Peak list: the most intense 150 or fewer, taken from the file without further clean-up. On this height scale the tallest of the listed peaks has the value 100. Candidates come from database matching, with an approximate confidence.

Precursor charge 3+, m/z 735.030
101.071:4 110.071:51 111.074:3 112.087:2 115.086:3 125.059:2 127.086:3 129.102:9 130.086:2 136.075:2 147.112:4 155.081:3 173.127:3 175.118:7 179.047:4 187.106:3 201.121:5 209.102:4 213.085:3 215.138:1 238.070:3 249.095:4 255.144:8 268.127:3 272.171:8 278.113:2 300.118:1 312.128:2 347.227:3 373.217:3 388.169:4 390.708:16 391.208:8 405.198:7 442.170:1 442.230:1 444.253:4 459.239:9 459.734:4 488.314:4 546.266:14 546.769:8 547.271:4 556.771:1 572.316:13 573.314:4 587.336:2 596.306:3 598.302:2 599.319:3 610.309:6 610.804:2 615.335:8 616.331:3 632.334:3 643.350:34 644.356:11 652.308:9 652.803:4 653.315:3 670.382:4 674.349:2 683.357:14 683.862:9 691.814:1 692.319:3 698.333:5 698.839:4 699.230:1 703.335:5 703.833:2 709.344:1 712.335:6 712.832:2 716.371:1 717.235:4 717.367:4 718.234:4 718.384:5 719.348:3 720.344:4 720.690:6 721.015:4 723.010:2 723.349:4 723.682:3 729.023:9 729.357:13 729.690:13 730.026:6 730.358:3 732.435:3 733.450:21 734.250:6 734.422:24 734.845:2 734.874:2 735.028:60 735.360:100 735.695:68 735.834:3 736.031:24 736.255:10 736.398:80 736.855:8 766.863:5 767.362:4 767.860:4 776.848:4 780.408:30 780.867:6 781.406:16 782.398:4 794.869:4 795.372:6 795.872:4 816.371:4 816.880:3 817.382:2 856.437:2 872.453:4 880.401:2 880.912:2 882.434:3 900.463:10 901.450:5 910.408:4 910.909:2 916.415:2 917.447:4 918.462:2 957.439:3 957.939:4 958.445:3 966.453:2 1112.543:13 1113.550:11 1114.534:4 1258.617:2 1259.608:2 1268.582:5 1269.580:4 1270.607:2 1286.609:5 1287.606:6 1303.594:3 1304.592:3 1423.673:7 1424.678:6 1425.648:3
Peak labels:
175.118: y1
272.171: y2
373.217: y3
444.253: y4
572.316: y5
643.350: y6
780.408: y7
390.708: y7++
459.239: y8++
546.266: y10++
1303.594: y12
652.308: y12++
794.869: y15++
249.095: b2
405.198: b3
615.335: b5
900.463: b8
1112.543: b10
556.771: b10++
1286.609: b12
1423.673: b13
712.335: b13++
780.867: b14++
816.371: b15++
880.401: b16++
966.453: b18++
255.144: y2-NH3
388.169: b3-NH3
598.302: b5-NH3
782.398: b7-NH3
442.230: b8-NH3++
1268.582: b12-H2O
703.335: b13-H2O++
957.439: b18-H2O++
957.939: b18-NH3++
587.336: a5
1258.617: a12
729.023: precursor-H2O+++
735.028: precursor+++
209.102: int(HA)
213.085: int(PD)
300.118: int(PDS)
312.128: int(SSH)
101.071: Q immonium
110.071: H immonium
112.087: R-NH3 immonium
111.074: H immonium 13C
391.208: y7++ 13C
546.769: y10++ 13C
547.271: y10++ 13C2
573.314: y5 13C
644.356: y6 13C
703.833: b13-H2O++ 13C
712.832: b13++ 13C
729.357: precursor-H2O+++ 13C
729.690: precursor-H2O+++ 13C2
730.026: precursor-H2O+++ 13C3
735.360: precursor+++ 13C
735.695: precursor+++ 13C2
736.031: precursor+++ 13C3
781.406: y7 13C
795.372: y15++ 13C
795.872: y15++ 13C2
816.880: b15++ 13C
817.382: b15++ 13C2
958.445: b18-NH3++ 13C
1113.550: b10 13C
1269.580: b12-H2O 13C
1287.606: b12 13C
1304.592: y12 13C
1424.678: b13 13C
Match: [Gln->pyro-Glu]-QHRPLPSTPDSSHHAQATPR [high, 99%]
Chemical formula: C93H143N33O30; Theoretical neutral mass: 2202.0679 Da; Intensity explained: 65%; Bond coverage: 13 of 19; Protein match: Rho guanine nucleotide exchange factor 5 (ARHGEF5, Q12774); Protein's organism: Homo sapiens; Observed mass: 2202.068 Da

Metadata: The material is from Homo sapiens. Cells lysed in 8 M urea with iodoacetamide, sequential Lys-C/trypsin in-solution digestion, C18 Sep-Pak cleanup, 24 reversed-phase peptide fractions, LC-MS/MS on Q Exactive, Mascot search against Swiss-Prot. Experimental condition: run type: fraction series; strain: MHCC97H; material: cells; health: hepatocellular carcinoma; method: Q Exactive, data-dependent LC-MS/MS. Which fragmentation method? HCD.